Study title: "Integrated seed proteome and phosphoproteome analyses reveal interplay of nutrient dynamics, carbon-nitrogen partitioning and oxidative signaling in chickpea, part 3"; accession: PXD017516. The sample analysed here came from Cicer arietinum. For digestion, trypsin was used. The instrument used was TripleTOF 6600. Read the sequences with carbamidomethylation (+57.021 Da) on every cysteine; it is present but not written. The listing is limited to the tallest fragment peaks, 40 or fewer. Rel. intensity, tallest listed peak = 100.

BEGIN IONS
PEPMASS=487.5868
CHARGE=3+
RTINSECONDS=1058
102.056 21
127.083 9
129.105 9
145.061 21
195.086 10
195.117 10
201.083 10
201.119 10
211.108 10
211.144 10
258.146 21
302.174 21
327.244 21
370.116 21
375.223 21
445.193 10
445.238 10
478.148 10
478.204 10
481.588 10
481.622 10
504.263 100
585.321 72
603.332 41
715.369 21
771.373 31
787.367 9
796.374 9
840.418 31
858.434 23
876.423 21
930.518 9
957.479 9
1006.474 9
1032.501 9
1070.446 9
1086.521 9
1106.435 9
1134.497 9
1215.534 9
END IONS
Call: KVVEEEGSVEVEK, confident
Mods: none
Calculated monoisotopic mass: 1459.7406 Da
Precursor error: -1.4 ppm
Matched intensity: 68%
Cleavages seen: 6 of 12
Species: Cicer arietinum
Measured neutral mass: 1459.739 Da
Stretches of unproven order: K1-V3, E6-G7, V11-K13
Matched peaks:
ion	m/z
y3 +VEK	375.223
y4 +E	504.263
y5 +V	603.332
y5^2+	302.174
y8 +EGS	876.423
y10 +EE	1134.497
b3 +KVV	327.244
b5 +EE	585.321
b7 +EG	771.373
b8 +S	858.434
b9 +V	957.479
b10 +E	1086.521
y2-H2O	258.146
b2-NH3	211.144
b8-H2O	840.418
precursor-H2O^3+	481.588
int. GS	145.061
E immonium	102.056